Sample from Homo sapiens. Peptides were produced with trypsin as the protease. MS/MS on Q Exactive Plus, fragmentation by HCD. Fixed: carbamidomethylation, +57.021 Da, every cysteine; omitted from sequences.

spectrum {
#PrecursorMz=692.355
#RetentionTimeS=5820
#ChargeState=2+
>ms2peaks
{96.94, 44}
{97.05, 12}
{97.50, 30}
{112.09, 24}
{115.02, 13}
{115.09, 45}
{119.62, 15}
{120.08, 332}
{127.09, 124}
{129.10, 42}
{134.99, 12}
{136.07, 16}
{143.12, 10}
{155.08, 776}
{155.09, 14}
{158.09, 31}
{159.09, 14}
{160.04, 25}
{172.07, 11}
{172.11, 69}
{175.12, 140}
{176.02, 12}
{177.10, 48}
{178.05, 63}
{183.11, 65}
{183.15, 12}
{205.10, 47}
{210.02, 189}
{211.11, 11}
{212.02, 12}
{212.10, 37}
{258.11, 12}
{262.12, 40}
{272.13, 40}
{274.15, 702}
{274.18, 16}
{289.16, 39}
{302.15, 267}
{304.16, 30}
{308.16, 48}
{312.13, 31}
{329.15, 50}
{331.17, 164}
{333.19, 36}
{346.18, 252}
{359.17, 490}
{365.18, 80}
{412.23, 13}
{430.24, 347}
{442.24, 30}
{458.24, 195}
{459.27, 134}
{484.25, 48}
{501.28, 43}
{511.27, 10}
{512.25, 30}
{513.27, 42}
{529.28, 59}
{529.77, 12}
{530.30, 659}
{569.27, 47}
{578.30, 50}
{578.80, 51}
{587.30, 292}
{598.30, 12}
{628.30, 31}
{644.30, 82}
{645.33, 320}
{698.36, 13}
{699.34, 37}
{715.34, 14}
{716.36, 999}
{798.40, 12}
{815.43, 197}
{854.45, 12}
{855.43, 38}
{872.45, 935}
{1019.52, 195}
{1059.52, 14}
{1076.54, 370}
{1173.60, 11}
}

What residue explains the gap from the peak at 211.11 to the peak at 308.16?
Gap of 97.05 observed, consistent with residue mass 97.05 for proline (P).

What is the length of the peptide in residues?
Residues: 14.

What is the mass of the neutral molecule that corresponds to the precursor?
Computed: 1382.695 Da. Method: (m/z − 1.00728) × 2.

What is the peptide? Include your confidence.
(pyro)-QVPGFGVADALGNR
Match probability: 99%
Runners-up: none found

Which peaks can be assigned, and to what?
y7 = 716.36; y9 = 872.45; int. PG = 155.08; y5 = 530.30; int. PGFG = 359.17; y11 = 1076.54; imm. F = 120.08; y6 = 645.33; y12^2 = 587.30; int. PGF = 302.15; y3 = 346.18; y8 = 815.43; int. PGFGV = 458.24; y10 = 1019.52; y1 = 175.12; y4 = 459.27; int. PG-28 = 127.09; b4 = 365.18; a2 = 183.11; int. PGFGVA = 529.28; y12-18^2+i = 578.80; y12-18^2 = 578.30; y3-17 = 329.15; a5 = 484.25; int. GF-28 = 177.10; b3 = 308.16; b6 = 569.27; int. GF = 205.10; y5-17 = 513.27; y2-17 = 272.13; int. GFG = 262.12; y2 = 289.16; y9-17 = 855.43; y7-17 = 699.34; y6-17 = 628.30; y1-17 = 158.09; b5 = 512.25; int. FGV = 304.16; y4-17 = 442.24; imm. R-17 = 112.09; y11-17 = 1059.52; y7-18 = 698.36; y11-18^2 = 529.77; y8-17 = 798.40; y9-18 = 854.45; int. ADA = 258.11; y12 = 1173.60; b2 = 211.11; int. GN = 172.07

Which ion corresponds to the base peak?
At m/z 716.36: y7, corresponding to the last 7 residues (ADALGNR), charge 1+.